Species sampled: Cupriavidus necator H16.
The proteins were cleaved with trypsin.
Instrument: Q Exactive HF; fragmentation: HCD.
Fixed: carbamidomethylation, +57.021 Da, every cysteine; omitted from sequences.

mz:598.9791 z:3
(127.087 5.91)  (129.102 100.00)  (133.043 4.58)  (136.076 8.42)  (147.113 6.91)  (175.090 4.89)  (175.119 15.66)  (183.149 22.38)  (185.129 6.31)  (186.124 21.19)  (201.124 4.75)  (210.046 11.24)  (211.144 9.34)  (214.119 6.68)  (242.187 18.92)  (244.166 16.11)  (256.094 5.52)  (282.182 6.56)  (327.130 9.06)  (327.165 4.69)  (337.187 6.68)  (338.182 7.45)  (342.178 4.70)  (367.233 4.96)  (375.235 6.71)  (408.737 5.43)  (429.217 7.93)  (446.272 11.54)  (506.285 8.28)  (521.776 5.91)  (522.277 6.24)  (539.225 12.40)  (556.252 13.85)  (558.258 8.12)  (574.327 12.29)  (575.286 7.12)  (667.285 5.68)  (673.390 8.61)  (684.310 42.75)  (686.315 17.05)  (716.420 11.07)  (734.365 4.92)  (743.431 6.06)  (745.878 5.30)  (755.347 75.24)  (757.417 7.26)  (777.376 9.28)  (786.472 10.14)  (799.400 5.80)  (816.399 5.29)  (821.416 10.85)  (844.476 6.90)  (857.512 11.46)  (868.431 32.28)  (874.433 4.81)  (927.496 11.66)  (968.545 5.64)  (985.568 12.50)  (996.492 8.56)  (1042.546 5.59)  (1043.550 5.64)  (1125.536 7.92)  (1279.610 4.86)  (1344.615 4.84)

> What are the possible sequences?
IKPIAM(ox)EQLAQW(diox)YR
Certainty: probable, 90%

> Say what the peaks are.
imm(Y)	136.076
y1	175.119
b2	242.187
internal PIA	282.182
y2	338.182
internal PIAM(ox)	429.217
y3-NH3	539.225
y3	556.252
internal PIAM(ox)E	558.258
y4-NH3	667.285
y4	684.310
internal PIAM(ox)EQ	686.315
y5	755.347
y12++	777.376
y6	868.431
b8	927.496
y7	996.492
y8	1125.536
y10-CH4SO	1279.610

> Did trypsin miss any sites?
None.

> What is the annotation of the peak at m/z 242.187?
m/z 242.187: b2, the first 2 residues (IK), charge 1+.

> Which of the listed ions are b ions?
b2 and b8.